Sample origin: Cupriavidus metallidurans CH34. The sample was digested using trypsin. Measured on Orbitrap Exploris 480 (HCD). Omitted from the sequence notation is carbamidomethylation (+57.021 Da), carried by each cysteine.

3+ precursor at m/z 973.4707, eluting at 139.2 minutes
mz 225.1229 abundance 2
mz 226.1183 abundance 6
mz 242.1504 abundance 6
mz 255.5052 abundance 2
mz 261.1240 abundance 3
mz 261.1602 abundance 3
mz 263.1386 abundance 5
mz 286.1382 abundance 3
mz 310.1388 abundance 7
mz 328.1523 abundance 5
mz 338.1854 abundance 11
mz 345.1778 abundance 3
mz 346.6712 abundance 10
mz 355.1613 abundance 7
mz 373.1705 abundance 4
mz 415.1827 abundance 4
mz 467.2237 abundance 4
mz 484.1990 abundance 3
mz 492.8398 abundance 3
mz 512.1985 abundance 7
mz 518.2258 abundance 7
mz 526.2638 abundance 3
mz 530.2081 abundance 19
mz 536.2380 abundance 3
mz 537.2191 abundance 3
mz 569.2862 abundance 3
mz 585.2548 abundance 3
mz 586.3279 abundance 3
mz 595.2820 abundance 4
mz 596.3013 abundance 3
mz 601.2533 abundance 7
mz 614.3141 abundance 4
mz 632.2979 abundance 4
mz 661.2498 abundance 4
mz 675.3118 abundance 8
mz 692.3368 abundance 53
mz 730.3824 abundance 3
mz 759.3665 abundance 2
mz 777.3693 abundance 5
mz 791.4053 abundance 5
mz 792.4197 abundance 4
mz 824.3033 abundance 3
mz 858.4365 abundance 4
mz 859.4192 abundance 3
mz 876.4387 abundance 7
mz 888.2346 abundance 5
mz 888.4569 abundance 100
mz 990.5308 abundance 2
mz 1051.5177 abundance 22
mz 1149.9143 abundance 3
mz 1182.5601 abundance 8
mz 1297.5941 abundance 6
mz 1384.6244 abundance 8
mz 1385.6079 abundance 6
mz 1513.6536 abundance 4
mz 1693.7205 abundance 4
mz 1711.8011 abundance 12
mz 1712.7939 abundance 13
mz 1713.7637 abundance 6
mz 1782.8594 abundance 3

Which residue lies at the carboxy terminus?
R, that is, arginine.

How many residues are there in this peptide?
Number of residues: 25.

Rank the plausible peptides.
LQSEGVYVLFAPTESDMYPVPQEYR [99%]

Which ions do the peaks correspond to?
225.1229 [b2-NH3] | 226.1183 [int PQ] | 242.1504 [b2] | 261.1240 [int YP] | 261.1602 [int LF] | 263.1386 [int VY] | 286.1382 [int EGV] | 310.1388 [int PTE-H2O] | 328.1523 [int PTE] | 338.1854 [y2] | 346.6712 [y5(2+)] | 355.1613 [int PQE] | 373.1705 [int SEGV] | 415.1827 [int PTES] | 467.2237 [y3] | 518.2258 [int PQEY] | 526.2638 [y8(2+)] | 530.2081 [int PTESD] | 595.2820 [y4] | 596.3013 [b6-H2O] | 614.3141 [b6] | 661.2498 [int PTESDM] | 675.3118 [y5-NH3] | 692.3368 [y5] | 759.3665 [b7-H2O] | 777.3693 [b7] | 791.4053 [y6] | 858.4365 [b8-H2O] | 859.4192 [b8-NH3] | 876.4387 [b8] | 888.4569 [y7] | 1051.5177 [y8] | 1182.5601 [y9] | 1297.5941 [y10] | 1384.6244 [y11] | 1513.6536 [y12]